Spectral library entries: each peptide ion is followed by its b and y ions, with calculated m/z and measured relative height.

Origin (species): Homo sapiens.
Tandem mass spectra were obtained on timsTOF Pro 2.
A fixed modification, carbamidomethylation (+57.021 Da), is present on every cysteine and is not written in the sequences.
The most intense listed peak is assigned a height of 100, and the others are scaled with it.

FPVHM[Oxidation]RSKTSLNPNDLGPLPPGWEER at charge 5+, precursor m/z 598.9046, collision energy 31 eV
435.709	97	y7^2+
594.303	77	b10^2+
707.867	68	b12^2+
773.358	100	y6
870.410	29	y7
870.928	56	b15^2+
871.424	46	b7
927.470	82	b16^2+
945.971	72	y17^2+
996.495	85	y18^2+
1004.507	33	b18^2+

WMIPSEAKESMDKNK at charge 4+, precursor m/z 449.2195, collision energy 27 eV
261.156	53	y2
389.251	47	y3
431.211	26	b3
490.247	31	y8^2+
504.278	62	y4
525.766	79	y9^2+
528.264	52	b4
580.276	100	b10^2+
633.803	57	y11^2+
635.318	49	y5
682.330	67	y12^2+
722.350	59	y6
767.357	57	b13^2+
851.393	37	y7
979.488	49	y8
1050.525	59	y9
1179.567	13	y10
1266.599	29	y11

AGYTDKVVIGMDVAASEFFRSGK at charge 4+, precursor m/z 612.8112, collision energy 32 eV
204.134	11	y2
291.166	9	y3
292.129	13	b3
297.672	12	y5^2+
368.187	13	b7^2+
371.206	12	y6^2+
393.177	14	b4
417.721	14	b8^2+
435.727	27	y7^2+
447.267	7	y4
474.263	7	b9^2+
479.243	27	y8^2+
502.774	11	b10^2+
508.204	18	b5
514.762	59	y9^2+
550.280	48	y10^2+
568.294	9	b11^2+
594.336	31	y5
599.814	39	y11^2+
625.808	15	b12^2+
636.299	29	b6
657.328	67	y12^2+
675.342	13	b13^2+
710.861	5	b14^2+
722.848	25	y13^2+
735.367	84	b7
741.404	54	y6
746.379	8	b15^2+
751.359	82	y14^2+
807.901	29	y15^2+
834.436	100	b8
854.417	2	b17^2+
857.435	14	y16^2+
870.447	37	y7
906.969	12	y17^2+
947.520	16	b9
957.479	70	y8
971.017	14	y18^2+
1004.541	21	b10
1028.516	56	y9
1028.530	65	y19^2+
1079.054	13	y20^2+
1079.536	11	b20^2+
1099.553	23	y10
1135.582	8	b11
1198.621	12	y11
1250.609	10	b12
1313.648	13	y12
1349.677	5	b13
1444.689	7	y13
1501.710	8	y14

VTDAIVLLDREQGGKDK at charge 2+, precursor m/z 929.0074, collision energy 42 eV
262.140	75	y2
387.187	33	b4
500.271	28	b5
504.278	65	y5
599.340	100	b6
712.424	90	b7
917.480	83	y8
1145.591	8	y10
1225.679	70	b11
1258.675	21	y11
1353.737	41	b12
1357.743	80	y12

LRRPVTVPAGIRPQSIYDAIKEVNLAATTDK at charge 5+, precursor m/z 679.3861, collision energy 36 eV
363.187	91	y3
460.295	52	b8^2+
464.235	41	y4
535.272	97	y5
595.325	78	y11^2+
606.309	49	y6
622.415	42	b5
651.867	57	y12^2+
658.917	54	b12^2+
707.444	47	b13^2+
719.393	57	y7
744.899	84	y14^2+
822.531	21	b7
833.436	71	y8
871.531	46	b16^2+
882.973	69	y16^2+
932.505	46	y9
1010.576	44	b18^2+
1039.044	88	y19^2+
1046.095	86	b19^2+
1047.642	48	b10
1061.547	71	y10
1102.637	100	b20^2+
1189.642	36	y11

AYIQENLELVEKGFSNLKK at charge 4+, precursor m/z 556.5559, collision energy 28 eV
235.108	17	b2
348.192	33	b3
388.292	27	y3
397.232	32	y7^2+
461.279	31	y8^2+
476.250	25	b4
502.335	12	y4
525.801	43	y9^2+
575.335	100	y10^2+
589.367	21	y5
605.293	17	b5
631.877	48	y11^2+
696.398	41	y12^2+
719.336	51	b6
752.940	50	y13^2+
793.457	21	y7
809.962	57	y14^2+
832.420	22	b7
874.483	65	y15^2+
921.552	18	y8
938.512	21	y16^2+
961.463	11	b8
1050.594	33	y9
1262.747	20	y11

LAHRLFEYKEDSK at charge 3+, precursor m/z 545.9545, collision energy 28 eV
234.145	26	y2
322.187	13	b3
385.190	100	y6^2+
434.245	25	b7^2+
478.214	30	y4
478.288	27	b4
579.825	31	b9^2+
591.373	25	b5
606.309	19	y5
644.346	27	b10^2+
657.838	29	y10^2+
701.859	58	b11^2+
726.367	38	y11^2+
738.441	16	b6
745.375	26	b12^2+
761.886	40	y12^2+
769.373	29	y6
867.484	14	b7
898.415	23	y7
1030.547	14	b8
1045.484	21	y8

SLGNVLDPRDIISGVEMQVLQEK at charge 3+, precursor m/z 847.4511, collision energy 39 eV
372.188	43	b4
404.214	58	y3
471.256	55	b5
502.758	36	y8^2+
517.298	68	y4
552.292	91	y9^2+
580.803	83	y10^2+
584.340	66	b6
590.820	51	b11^2+
616.366	52	y5
647.362	50	b12^2+
699.367	42	b7
744.425	32	y6
768.923	47	b15^2+
833.444	40	b16^2+
875.466	21	y7
898.964	60	b17^2+
921.493	52	y16^2+
979.007	100	y17^2+
1004.508	47	y8
1035.549	86	y18^2+
1085.083	74	y19^2+
1103.577	40	y9
1142.104	53	y20^2+
1160.598	16	y10
1170.615	49	y21^2+
1180.632	23	b11
1247.630	38	y11
1293.716	31	b12
1360.714	37	y12
1437.770	43	b14